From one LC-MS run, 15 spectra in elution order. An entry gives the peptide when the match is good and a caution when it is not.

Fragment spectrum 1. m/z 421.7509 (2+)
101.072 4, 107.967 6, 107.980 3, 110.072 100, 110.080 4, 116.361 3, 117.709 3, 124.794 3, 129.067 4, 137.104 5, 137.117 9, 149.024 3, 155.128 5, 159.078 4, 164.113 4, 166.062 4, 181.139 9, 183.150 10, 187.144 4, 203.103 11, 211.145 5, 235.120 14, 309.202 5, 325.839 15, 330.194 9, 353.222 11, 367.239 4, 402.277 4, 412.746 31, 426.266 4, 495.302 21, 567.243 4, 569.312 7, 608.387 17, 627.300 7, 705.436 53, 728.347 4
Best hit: HPIQVSR(+6), very high, 99%
Monoisotopic mass: 841.4866 Da; Matched intensity: 71%
Fragment annotation:
101.072,imm(Q)
110.072,imm(H)
164.113,y1-NH3
181.139,y1
183.150,int PI-CO
211.145,int PI
235.120,b2
330.194,b3-H2O
353.222,y6++
367.239,y3
412.746,p-H2O++
495.302,y4
608.387,y5
705.436,y6

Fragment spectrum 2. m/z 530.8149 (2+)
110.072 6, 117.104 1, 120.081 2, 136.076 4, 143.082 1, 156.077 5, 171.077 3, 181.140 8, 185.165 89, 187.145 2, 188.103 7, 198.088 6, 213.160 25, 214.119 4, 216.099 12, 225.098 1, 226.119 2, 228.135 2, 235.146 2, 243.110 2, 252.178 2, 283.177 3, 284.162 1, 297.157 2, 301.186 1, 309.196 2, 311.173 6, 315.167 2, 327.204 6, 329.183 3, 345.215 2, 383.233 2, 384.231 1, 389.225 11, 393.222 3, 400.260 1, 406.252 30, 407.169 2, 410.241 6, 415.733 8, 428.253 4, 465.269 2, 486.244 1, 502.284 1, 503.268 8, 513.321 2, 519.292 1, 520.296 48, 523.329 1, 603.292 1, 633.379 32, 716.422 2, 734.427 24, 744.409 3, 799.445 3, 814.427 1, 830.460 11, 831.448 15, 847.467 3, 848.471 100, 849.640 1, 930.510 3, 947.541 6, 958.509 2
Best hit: LVNTINPGAR(+6), very high, 99%
Monoisotopic mass: 1059.6132 Da; Matched intensity: 88%; Source protein: Regulator of nonsense transcripts 1 (UPF1, Q92900); Organism: Homo sapiens
Fragment annotation:
181.140,y1
185.165,a2
188.103,int NT-CO
198.088,int NT-H2O
213.160,b2
214.119,int VN
216.099,int NT
226.119,int PGA
228.135,int IN
252.178,y2
297.157,int VNT-H2O
309.196,y3
311.173,int NTI-H2O
315.167,int VNT
327.204,b3
329.183,int NTI
389.225,y4-NH3
400.260,a4
406.252,y4
410.241,b4-H2O
415.733,y8-H2O++
428.253,b4
465.269,y9-H2O++
503.268,y5-NH3
520.296,y5
523.329,b5-H2O
633.379,y6
716.422,y7-H2O
734.427,y7
830.460,y8-H2O
831.448,y8-NH3
848.471,y8
930.510,y9-NH3
947.541,y9

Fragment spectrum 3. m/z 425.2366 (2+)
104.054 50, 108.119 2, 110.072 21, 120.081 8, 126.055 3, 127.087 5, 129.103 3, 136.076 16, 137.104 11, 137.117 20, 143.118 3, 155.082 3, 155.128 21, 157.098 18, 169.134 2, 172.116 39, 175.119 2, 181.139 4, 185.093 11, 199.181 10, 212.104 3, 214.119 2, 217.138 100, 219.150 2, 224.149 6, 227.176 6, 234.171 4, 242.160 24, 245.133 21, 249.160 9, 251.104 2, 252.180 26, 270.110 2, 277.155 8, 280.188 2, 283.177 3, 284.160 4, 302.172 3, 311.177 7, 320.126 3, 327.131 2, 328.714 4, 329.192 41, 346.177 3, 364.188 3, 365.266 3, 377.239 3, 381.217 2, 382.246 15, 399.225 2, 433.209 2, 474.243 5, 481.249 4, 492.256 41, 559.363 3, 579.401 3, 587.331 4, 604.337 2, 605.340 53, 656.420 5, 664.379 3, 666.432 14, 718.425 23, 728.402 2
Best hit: MLIYSSK(+8), moderate, 70%; or MLLYSSK(+8), very low, 30%
Leucine and isoleucine cannot be told apart here.
Fragment annotation (top candidate):
104.054,imm(M)
136.076,imm(Y)
137.117,y1-H2O
155.128,y1
199.181,int LI-CO
217.138,a2
224.149,y2-H2O
227.176,int LI
242.160,y2
245.133,b2
249.160,int IY-CO
251.104,int YS
277.155,int IY
311.177,y3-H2O
329.192,y3
346.177,int IYS-H2O
364.188,int IYS
474.243,y4-H2O
492.256,y4
587.331,y5-H2O
605.340,y5
718.425,y6

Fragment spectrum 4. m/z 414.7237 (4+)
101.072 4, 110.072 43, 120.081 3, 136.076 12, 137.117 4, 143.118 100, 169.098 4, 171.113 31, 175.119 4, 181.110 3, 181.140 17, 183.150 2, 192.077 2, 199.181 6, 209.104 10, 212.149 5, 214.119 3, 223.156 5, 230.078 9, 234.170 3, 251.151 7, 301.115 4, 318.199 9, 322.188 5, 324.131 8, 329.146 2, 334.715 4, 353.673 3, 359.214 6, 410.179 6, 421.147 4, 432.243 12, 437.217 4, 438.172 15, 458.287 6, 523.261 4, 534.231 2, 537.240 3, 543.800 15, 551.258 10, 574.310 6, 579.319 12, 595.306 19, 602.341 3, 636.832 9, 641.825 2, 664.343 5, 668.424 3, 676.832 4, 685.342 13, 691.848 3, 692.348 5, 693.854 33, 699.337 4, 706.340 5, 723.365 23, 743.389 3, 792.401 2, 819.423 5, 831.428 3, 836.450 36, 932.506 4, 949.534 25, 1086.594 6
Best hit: VAVNDAHLLQYNHR(+6), very high, 99%
Monoisotopic mass: 1654.8635 Da; Matched intensity: 81%; Source protein: Galectin-3 (LGALS3, P17931); Organism: Homo sapiens
Fragment annotation:
101.072,imm(Q)
110.072,imm(H)
136.076,imm(Y)
143.118,a2
171.113,b2
181.110,int AH-CO
181.140,y1
209.104,int AH
214.119,int VN
223.156,int HL-CO
230.078,int ND
251.151,int HL
301.115,int NDA
318.199,y2
322.188,int AHL
324.131,int DAH
329.146,int VND
353.673,y5-NH3++
432.243,y3
437.217,int DAHL
438.172,int NDAH
543.800,y8++
579.319,y9++
595.306,y4
636.832,y10++
685.342,y11-NH3++
693.854,y11++
706.340,y5-NH3
723.365,y5
743.389,y12++
819.423,y6-NH3
836.450,y6
932.506,y7-NH3
949.534,y7
1086.594,y8

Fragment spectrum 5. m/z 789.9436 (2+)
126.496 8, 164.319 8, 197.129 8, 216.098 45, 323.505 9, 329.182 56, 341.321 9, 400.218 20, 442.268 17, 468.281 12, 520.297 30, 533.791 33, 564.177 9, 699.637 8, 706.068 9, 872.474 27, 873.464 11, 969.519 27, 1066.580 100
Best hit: SQLLAPPPPSAPPGNK(+8), high, 90%
Monoisotopic mass: 1577.8657 Da; Matched intensity: 75%; Source protein: YLP motif-containing protein 1 (YLPM1, P49750); Organism: Homo sapiens
Fragment annotation:
216.098,b2
329.182,b3
442.268,b4
520.297,y5
533.791,y11++
872.474,y9
969.519,y10
1066.580,y11

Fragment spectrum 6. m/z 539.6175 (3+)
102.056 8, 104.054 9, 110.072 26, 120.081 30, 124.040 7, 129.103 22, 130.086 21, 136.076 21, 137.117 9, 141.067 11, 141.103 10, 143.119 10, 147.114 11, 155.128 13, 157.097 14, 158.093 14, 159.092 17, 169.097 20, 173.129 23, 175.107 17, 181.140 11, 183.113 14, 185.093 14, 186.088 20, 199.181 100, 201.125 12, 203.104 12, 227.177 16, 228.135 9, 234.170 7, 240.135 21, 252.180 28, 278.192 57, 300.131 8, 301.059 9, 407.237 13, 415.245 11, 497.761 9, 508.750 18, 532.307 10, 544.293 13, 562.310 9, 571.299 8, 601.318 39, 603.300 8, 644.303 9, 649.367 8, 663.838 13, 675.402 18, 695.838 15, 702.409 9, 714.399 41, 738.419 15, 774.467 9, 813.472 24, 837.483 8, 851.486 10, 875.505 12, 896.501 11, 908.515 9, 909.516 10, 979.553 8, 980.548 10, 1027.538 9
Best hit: LINANM(ox)MVLGHEPR(+6), low, 50%; or LINANMM(ox)VLGHEPR(+6), low, 45%
Too few site-determining ions to place the modification firmly.
Source protein: 26S proteasome non-ATPase regulatory subunit 14 (PSMD14, O00487); Organism: Homo sapiens
Fragment annotation (top candidate):
102.056,imm(E)
104.054,imm(M)
110.072,imm(H)
181.140,y1
199.181,a2
227.177,b2
278.192,y2
300.131,int NAN
407.237,y3
544.293,y4
571.299,y10-CH4SO++
601.318,y5
603.300,y10++
663.838,y12-CH4SO++
695.838,y12++
714.399,y6
813.472,y7

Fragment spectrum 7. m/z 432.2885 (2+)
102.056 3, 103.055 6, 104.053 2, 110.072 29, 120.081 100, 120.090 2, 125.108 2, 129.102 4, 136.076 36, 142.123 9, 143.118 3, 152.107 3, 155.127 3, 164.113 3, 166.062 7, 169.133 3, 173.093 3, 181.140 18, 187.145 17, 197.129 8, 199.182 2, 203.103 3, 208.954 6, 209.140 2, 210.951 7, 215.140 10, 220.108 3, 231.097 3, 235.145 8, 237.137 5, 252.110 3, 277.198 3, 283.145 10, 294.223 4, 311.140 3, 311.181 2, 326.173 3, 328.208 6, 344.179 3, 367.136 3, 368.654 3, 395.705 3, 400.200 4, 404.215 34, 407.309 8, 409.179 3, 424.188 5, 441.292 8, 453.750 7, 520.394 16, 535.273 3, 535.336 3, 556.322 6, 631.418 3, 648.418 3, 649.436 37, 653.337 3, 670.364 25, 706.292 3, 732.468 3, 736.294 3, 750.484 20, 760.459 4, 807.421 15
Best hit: LTELLLR(+6), very high, 99%
Monoisotopic mass: 862.5583 Da; Matched intensity: 27%
Fragment annotation:
102.056,imm(E)
164.113,y1-NH3
181.140,y1
187.145,a2
197.129,b2-H2O
215.140,b2
277.198,y2-NH3
294.223,y2
326.173,b3-H2O
344.179,b3
407.309,y3
520.394,y4
649.436,y5
732.468,y6-H2O
750.484,y6

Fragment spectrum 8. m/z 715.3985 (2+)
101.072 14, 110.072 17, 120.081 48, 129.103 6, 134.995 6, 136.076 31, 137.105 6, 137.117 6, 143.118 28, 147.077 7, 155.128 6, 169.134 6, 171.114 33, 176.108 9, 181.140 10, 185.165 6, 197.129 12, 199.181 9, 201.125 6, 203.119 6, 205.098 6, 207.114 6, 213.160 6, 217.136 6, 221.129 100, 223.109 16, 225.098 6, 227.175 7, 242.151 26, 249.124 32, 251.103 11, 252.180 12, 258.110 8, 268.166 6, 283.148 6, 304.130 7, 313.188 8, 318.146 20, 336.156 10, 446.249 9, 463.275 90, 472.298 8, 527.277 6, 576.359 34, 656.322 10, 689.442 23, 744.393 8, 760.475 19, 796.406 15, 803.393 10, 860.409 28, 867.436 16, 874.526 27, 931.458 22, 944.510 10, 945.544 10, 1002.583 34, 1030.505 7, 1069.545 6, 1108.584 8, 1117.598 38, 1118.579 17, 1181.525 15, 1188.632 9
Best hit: GIAADGANALLPANR(+6), very high, 99%
Monoisotopic mass: 1428.7781 Da; Matched intensity: 39%; Source protein: RNA polymerase II-associated protein 3 (RPAP3, Q9H6T3); Organism: Homo sapiens
Fragment annotation:
143.118,a2
171.114,b2
181.140,y1
242.151,b3
258.110,int AAD
313.188,b4
446.249,y4-NH3
463.275,y4
576.359,y5
689.442,y6
760.475,y7
874.526,y8
1002.583,y10
1117.598,y11
1118.579,b13-NH3
1188.632,y12

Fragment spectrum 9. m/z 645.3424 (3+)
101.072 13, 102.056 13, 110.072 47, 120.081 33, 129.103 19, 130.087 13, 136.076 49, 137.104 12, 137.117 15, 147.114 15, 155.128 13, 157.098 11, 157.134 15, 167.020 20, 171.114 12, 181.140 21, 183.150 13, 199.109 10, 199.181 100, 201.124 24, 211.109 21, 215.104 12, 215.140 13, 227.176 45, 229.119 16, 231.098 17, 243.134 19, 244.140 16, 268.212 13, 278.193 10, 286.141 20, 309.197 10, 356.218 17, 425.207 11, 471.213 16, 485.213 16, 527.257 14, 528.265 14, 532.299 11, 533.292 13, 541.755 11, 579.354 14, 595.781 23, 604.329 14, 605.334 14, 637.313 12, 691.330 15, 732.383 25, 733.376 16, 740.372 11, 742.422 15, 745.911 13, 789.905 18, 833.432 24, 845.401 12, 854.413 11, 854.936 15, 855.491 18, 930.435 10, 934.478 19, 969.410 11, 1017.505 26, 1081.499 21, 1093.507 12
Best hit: IIEVVDAIM(ox)TTAQSHQR(+6), very high, 99%
Monoisotopic mass: 1933.0034 Da; Matched intensity: 34%; Source protein: ATP-dependent 6-phosphofructokinase, platelet type (PFKP, Q01813); Organism: Homo sapiens
Fragment annotation:
101.072,imm(Q)
102.056,imm(E)
110.072,imm(H)
181.140,y1
199.181,a2
227.176,b2
286.141,int VDA
309.197,y2
356.218,b3
533.292,y4
732.383,y6
740.372,y13++
789.905,y14++
833.432,y7
934.478,y8

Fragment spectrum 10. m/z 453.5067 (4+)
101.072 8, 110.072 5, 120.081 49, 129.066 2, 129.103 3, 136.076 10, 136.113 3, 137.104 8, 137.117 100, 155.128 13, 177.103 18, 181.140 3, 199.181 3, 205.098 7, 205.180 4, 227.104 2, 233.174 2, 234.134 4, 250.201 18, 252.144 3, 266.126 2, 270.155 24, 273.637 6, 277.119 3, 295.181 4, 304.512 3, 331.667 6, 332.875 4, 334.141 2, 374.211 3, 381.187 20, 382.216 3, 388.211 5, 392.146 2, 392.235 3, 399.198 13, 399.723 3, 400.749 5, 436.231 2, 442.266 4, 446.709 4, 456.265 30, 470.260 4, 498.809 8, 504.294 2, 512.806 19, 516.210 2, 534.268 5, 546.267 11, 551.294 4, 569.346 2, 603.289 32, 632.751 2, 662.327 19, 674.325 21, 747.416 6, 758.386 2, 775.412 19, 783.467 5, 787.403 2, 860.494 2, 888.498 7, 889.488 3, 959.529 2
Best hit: LK(+8)PEGLHQLLAGFEDK(+8), very high, 99%
Monoisotopic mass: 1809.9960 Da; Matched intensity: 77%; Source protein: Inosine triphosphate pyrophosphatase (ITPA, Q9BY32); Organism: Homo sapiens
Fragment annotation:
101.072,imm(Q)
110.072,imm(H)
120.081,imm(F)
129.066,int AG
137.117,y1-H2O
155.128,y1
177.103,int GF-CO
205.098,int GF
227.104,int PE
233.174,b2-NH3
250.201,b2
252.144,y2-H2O
266.126,int HQ
270.155,y2
273.637,y4++
277.119,int FE
304.512,b8+++
334.141,int GFE
381.187,y3-H2O
392.146,int FED
392.235,b7++
399.198,y3
436.231,int GLHQ
456.265,b8++
504.294,b9-NH3++
512.806,b9++
534.268,int PEGLH
546.267,y4
569.346,b10++
603.289,y5
662.327,int PEGLHQ
674.325,y6
783.467,b7
787.403,y7

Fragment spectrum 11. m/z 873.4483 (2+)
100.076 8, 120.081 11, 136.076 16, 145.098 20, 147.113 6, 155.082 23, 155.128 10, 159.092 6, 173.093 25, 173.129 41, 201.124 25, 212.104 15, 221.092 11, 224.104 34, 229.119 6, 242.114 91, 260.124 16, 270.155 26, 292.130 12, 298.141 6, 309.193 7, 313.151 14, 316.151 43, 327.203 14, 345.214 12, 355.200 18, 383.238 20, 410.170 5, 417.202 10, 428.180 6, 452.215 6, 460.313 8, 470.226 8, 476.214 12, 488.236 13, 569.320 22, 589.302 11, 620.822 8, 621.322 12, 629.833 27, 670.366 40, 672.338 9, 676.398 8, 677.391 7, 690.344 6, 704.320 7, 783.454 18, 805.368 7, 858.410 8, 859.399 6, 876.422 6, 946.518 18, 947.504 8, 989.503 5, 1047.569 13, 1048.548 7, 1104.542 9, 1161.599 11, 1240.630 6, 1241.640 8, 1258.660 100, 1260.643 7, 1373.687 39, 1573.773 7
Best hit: ATSIDPNTYITWIDK(+8), very high, 99%
Monoisotopic mass: 1744.8763 Da; Matched intensity: 77%; Source protein: Cytoplasmic dynein 1 heavy chain 1 (DYNC1H1, Q14204); Organism: Homo sapiens
Fragment annotation:
136.076,imm(Y)
145.098,a2
155.082,b2-H2O
155.128,y1
159.092,imm(W)
173.093,b2
173.129,int SI-CO
201.124,int SI
212.104,int PN
229.119,int ID
242.114,b3-H2O
260.124,b3
270.155,y2
298.141,int SID-H2O
313.151,int PNT
316.151,int SID
355.200,b4-H2O
383.238,y3
417.202,int TSID
428.180,int DPNT
470.226,b5-H2O
476.214,int PNTY
488.236,b5
569.320,y4
589.302,int PNTYI
620.822,y10-H2O++
621.322,y10-NH3++
629.833,y10++
670.366,y5
690.344,int PNTYIT
783.454,y6
946.518,y7
1047.569,y8
1161.599,y9
1241.640,y10-NH3
1258.660,y10
1373.687,y11

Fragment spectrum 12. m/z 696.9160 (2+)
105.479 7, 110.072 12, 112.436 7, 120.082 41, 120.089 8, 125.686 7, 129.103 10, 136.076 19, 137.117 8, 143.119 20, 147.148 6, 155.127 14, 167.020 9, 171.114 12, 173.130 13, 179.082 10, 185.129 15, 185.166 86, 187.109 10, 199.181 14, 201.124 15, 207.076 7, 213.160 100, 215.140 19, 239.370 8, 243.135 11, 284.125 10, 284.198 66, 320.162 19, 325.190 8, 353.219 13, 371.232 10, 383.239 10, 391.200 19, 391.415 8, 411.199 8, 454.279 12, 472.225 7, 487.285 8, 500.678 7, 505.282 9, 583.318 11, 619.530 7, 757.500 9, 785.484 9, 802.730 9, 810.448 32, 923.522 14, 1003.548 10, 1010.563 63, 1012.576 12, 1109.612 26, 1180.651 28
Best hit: VLAVSLINEALDK(+8), very high, 99%
Monoisotopic mass: 1391.8115 Da; Matched intensity: 55%; Source protein: Ras GTPase-activating-like protein IQGAP3 (IQGAP3, Q86VI3); Organism: Homo sapiens
Fragment annotation:
137.117,y1-H2O
143.119,int AV-CO
155.127,y1
171.114,int AV
173.130,int SL-CO
185.129,int LA
185.166,a2
187.109,int VS
201.124,int SL
213.160,b2
284.198,b3
371.232,int LAVS
383.239,y3
454.279,y4
583.318,y5
810.448,y7
923.522,y8
1010.563,y9

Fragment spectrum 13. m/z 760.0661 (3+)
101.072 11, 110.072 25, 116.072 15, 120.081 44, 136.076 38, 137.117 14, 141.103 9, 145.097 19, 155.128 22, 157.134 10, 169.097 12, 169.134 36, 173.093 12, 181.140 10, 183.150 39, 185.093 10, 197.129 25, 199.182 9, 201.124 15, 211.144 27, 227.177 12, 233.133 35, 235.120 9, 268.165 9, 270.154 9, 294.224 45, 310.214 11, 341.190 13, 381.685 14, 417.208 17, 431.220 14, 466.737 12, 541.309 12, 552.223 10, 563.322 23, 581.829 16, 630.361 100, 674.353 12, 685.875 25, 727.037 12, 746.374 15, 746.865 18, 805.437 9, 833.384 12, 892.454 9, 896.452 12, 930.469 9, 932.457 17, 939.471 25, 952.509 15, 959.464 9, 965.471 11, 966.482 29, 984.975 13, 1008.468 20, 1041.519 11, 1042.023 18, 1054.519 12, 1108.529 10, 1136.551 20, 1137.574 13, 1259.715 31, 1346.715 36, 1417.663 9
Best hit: VPLADMPHAPIGLYFDTVADK(+8), very high, 99%
Monoisotopic mass: 2277.1595 Da; Matched intensity: 35%; Source protein: Dual specificity protein phosphatase 14 (DUSP14, O95147); Organism: Homo sapiens
Fragment annotation:
110.072,imm(H)
120.081,imm(F)
136.076,imm(Y)
137.117,y1-H2O
155.128,y1
169.134,a2
197.129,b2
268.165,int PIG
270.154,y2
310.214,b3
341.190,y3
431.220,b8++
466.737,b9++
541.309,y5
727.037,y20+++
932.457,b9
966.482,y8
984.975,y18++
1041.519,y19++
1042.023,y19++ isotope
1346.715,y12

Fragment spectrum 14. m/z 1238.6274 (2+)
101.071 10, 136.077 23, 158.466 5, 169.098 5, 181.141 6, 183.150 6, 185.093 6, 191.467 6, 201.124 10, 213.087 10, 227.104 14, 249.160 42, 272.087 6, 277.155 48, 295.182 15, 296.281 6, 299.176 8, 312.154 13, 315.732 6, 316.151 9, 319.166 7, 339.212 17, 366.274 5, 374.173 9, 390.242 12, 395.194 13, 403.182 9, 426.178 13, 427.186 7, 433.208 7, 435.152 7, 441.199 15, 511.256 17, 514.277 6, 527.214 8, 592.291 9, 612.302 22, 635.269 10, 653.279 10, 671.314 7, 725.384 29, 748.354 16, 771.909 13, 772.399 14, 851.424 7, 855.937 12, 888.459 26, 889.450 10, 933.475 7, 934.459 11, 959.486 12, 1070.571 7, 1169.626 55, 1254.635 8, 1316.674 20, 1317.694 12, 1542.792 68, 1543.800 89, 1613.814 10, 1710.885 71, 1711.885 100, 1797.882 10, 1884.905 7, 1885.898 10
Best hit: YILSDSSPAPEFPLAYLTSENR(+6), very high, 99%
Monoisotopic mass: 2475.2265 Da; Matched intensity: 75%; Source protein: Carnitine O-palmitoyltransferase 2, mitochondrial (CPT2, P23786); Organism: Homo sapiens
Fragment annotation:
136.077,imm(Y)
169.098,int PA
181.141,y1
185.093,int SP
201.124,int LS
227.104,int PE
249.160,a2
277.155,b2
295.182,y2
316.151,int LSD
374.173,int PEF
390.242,b3
395.194,int PAPE
403.182,int LSDS
511.256,y4
592.291,b5
612.302,y5
725.384,y6
748.354,b7-H2O
771.909,y13++
855.937,y15++
888.459,y7
934.459,b9
959.486,y8
1169.626,y10
1316.674,y11
1542.792,y13
1543.800,y13 isotope
1613.814,y14
1710.885,y15
1711.885,y15 isotope
1797.882,y16

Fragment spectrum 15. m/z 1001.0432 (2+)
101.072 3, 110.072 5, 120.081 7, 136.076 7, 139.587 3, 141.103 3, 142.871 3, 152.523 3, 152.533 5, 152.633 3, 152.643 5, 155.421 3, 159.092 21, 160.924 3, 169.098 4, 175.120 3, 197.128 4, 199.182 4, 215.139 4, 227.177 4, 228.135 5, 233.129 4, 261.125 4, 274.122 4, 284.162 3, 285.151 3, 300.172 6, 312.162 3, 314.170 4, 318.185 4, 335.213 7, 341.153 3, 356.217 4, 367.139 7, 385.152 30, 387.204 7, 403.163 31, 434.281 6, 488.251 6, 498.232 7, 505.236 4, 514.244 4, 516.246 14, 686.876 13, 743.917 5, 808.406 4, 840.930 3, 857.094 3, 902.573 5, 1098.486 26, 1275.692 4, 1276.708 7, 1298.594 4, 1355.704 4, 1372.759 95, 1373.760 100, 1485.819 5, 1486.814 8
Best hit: ESWLLPGSNDLLLEVGPR(+6), high, 90%
Monoisotopic mass: 2000.0674 Da; Matched intensity: 70%; Source protein: Phosphoribosylformylglycinamidine synthase (PFAS, O15067); Organism: Homo sapiens
Fragment annotation:
159.092,imm(W)
199.182,int LL-CO
227.177,int LL
300.172,int WL
318.185,y3-NH3
335.213,y3
356.217,int LLE
385.152,b3-H2O
387.204,int SWL
403.163,b3
434.281,y4
488.251,a4
498.232,b4-H2O
516.246,b4
686.876,y13++
902.573,y8
1275.692,y12
1355.704,y13-NH3
1372.759,y13
1373.760,y13 isotope
1485.819,y14
1486.814,y14 isotope

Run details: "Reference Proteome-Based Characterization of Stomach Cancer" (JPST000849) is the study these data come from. The sample derives from Homo sapiens. Recorded for this sample: strain: SNU-16; material: cells; health: stomach cancer; fraction: fraction 6. Enzyme used for proteolysis: trypsin. Peptides were fragmented with HCD and the spectra were recorded on Q Exactive.